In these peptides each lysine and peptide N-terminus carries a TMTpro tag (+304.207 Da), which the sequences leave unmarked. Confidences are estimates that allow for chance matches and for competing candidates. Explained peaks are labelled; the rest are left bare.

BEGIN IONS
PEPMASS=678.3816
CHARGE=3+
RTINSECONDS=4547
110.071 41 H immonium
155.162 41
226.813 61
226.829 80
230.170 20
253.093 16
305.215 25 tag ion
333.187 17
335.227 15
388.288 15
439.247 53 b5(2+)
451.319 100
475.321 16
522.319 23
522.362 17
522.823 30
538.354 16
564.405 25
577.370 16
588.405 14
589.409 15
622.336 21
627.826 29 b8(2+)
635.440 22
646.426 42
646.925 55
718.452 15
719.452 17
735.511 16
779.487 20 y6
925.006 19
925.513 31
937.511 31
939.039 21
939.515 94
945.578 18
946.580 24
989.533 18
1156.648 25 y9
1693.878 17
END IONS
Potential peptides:
* RLGMDYVDILQIHR (low, 60%)

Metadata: Proteins were proteolysed with trypsin. Run on Orbitrap Fusion Lumos.